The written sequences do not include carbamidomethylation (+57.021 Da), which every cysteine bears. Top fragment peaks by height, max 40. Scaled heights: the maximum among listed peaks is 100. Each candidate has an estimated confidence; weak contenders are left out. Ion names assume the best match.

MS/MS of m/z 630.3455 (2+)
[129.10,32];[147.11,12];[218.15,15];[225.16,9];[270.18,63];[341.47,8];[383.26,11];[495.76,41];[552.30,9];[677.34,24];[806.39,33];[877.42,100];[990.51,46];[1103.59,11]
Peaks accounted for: 147.11 y(1); 218.15 y(2); 677.34 y(6); 806.39 y(7); 877.42 y(8); 990.51 y(9); 495.76 y(9)^2+; 1103.59 y(10); 552.30 y(10)^2+; 270.18 b(3); 383.26 b(4); 129.10 a(2)
Proposed peptide: GVIIAESKDEAK [99%]
Modifications: none
Elemental formula: C54H94N14O20
Calculated monoisotopic mass: 1258.6769 Da
Explained intensity: 96%
Backbone bonds with an ion: 7 of 11
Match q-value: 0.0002
From protein: Phosphoribosylamine--glycine ligase (purD, B9L9E7)
Position in protein: 149-160
Precursor neutral mass: 1258.676 Da

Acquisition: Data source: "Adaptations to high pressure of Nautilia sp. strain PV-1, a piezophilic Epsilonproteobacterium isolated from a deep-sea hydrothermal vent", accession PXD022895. Sample: Nautilia sp. PV-1. Sample details: strain: PV-1; material: cells; genome: NZ_CP026530. The proteins had been digested by trypsin. Spectra were acquired on Q Exactive HF.